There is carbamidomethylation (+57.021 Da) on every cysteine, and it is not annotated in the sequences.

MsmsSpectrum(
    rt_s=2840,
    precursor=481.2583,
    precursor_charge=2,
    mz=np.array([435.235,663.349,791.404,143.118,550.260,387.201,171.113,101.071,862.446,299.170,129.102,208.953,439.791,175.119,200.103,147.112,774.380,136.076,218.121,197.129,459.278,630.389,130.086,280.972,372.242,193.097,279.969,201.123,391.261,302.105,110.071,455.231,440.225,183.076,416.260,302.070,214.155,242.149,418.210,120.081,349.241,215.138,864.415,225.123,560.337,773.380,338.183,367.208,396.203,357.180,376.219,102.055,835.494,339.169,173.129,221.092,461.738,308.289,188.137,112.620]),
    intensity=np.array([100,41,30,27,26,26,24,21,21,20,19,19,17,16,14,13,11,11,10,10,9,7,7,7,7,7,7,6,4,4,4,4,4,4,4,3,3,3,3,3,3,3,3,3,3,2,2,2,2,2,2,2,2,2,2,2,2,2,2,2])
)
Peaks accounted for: 101.071 -> immonium Q, 136.076 -> immonium Y, 143.118 -> a(2)+, 171.113 -> b(2)+, 175.119 -> y(1)+, 200.103 -> internal-AQ, 214.155 -> internal-QL-CO, 242.149 -> internal-QL, 299.170 -> b(3)+, 338.183 -> y(2)+, 357.180 -> internal-QLD, 387.201 -> y(6)-H2O++, 396.203 -> y(6)++, 418.210 -> y(3)-NH3+, 435.235 -> y(3)+, 550.260 -> y(4)+, 663.349 -> y(5)+, 773.380 -> y(6)-H2O+, 774.380 -> y(6)-NH3+, 791.404 -> y(6)+, 862.446 -> y(7)+
Top candidate: VAQLDPYR - 0.99
PTMs: none | Precursor mass error: -0.9 ppm | Share of listed intensity explained: 65% | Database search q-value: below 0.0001 | Measured neutral mass: 960.502 Da

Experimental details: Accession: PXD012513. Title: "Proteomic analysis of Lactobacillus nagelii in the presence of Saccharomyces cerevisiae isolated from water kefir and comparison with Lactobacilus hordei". Sample conditions: organism: Liquorilactobacillus hordei; strain: TMW 1.1822; material: whole culture cells; treatment: none (single culture); time: 10 hour; medium: water kefir medium. Digest: trypsin. For these measurements the instrument was Q Exactive HF and fragmentation was done by HCD.